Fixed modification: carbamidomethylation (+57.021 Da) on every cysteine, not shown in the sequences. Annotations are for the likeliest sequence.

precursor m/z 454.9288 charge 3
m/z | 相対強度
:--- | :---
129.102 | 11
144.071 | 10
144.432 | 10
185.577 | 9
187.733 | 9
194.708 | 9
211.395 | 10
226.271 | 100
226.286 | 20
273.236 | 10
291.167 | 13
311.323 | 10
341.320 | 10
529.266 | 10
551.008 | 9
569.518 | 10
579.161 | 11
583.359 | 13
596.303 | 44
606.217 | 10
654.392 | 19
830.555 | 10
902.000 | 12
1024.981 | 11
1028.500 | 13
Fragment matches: y3 291.167 | y6 596.303 | b6 583.359 | b7 654.392 | y1-H2O 129.102
Match: KIGLGNALTGFGSK
Estimated confidence: probable
Calculated mass: 1361.7667 Da; Precursor mass error: -1.6 ppm; Matched intensity: 25%; Cleavages seen: 4 of 13; Species: Chlamydomonas reinhardtii; Order taken from the database: K1-N6, T9-F11, G12-K14

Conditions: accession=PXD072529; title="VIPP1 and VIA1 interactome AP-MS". The study's record names Synechocystis sp. PCC 6803 and Chlamydomonas reinhardtii. The sample: extract: co-immunoprecipitation eluate, in-gel trypsin digest. Protease used: trypsin. How were the ions fragmented? By HCD.